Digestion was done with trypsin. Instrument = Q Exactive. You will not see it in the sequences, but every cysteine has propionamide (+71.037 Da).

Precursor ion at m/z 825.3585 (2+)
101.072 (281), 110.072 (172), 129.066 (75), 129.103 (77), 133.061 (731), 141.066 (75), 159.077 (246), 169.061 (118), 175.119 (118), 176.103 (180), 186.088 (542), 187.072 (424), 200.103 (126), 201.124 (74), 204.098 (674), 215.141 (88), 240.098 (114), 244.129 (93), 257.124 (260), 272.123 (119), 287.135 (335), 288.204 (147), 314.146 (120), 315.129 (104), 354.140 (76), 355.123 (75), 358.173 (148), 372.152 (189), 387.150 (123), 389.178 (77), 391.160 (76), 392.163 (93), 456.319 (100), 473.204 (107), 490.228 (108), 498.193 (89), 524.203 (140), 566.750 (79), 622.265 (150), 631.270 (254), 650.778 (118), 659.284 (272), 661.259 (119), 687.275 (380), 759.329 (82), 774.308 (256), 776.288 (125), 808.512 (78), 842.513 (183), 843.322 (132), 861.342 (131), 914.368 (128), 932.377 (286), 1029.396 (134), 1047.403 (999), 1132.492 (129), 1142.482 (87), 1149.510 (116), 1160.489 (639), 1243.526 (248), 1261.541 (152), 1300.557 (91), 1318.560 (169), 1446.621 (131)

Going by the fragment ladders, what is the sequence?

Since the precursor at m/z 825.3585 has charge 2+, its neutral mass is 1648.702 Da.

y ions: C-terminus first, starting mass water plus a proton (19.018):
y1 133.061: +114.043 = N
y2 204.098: +71.037 = A
y4 389.178: +185.080 = a gap that fits A + N, or G + Q (order open)
y5 490.228: +101.050 = T
Last y -> MH+ (whole peptide): 1159.48 = a gap (residues unknown)

b ions read from the N-terminal end; the starting point is a proton (1.007):
b(n) 272.123: +271.116 = a gap that fits C(+71.04) + P, or D + R (order open)
b(n) 387.150: +115.027 = D
b(n) 687.275: +300.125 = a gap that fits H + Y, or N + W (order open)
b(n) 774.308: +87.033 = S
b(n) 861.342: +87.034 = S
b(n) 932.377: +71.035 = A
b(n) 1047.403: +115.026 = D
b(n) 1160.489: +113.086 = L/I
b(n) 1261.541: +101.052 = T
b(n) 1318.560: +57.019 = G
b(n) 1446.621: +128.061 = Q
From the end of the b ladder to the whole peptide (MH+, less water): 185.08 = a gap that fits A + N, or G + Q (order open)

From these steps alone: [271.116 Da]D[300.125 Da]SSADLTGQAN. L stands for leucine or isoleucine, which have the same mass.

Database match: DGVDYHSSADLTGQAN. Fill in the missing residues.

The gap of 271.116 is DGV, calculated 271.117.
The gap of 300.125 is YH, calculated 300.122.
The peptide's calculated mass is 1648.697 Da.

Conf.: almost certain
Marked peaks: 101.072 = imm Q, 110.072 = imm H, 133.061 = y1, 141.066 = internal-SA-H2O, 159.077 = internal-SA, 186.088 = y2-H2O, 187.072 = y2-NH3, 200.103 = internal-QA, 204.098 = y2, 215.141 = internal-LT, 244.129 = a3, 257.124 = internal-GQA, 272.123 = b3, 287.135 = internal-TGQ, 314.146 = y3-H2O, 315.129 = y3-NH3, 358.173 = internal-TGQA, 372.152 = y4-NH3, 387.150 = b4, 389.178 = y4, 473.204 = y5-NH3, 490.228 = y5, 524.203 = b10++, 622.265 = b12-H2O++, 631.270 = b12++, 650.778 = b13-H2O++, 659.284 = a6, 687.275 = b6, 759.329 = b15++, 774.308 = b7, 843.322 = b8-H2O, 861.342 = b8, 914.368 = b9-H2O, 932.377 = b9, 1029.396 = b10-H2O, 1047.403 = b10, 1132.492 = a11, 1142.482 = b11-H2O, 1160.489 = b11, 1243.526 = b12-H2O, 1261.541 = b12, 1300.557 = b13-H2O, 1318.560 = b13, 1446.621 = b14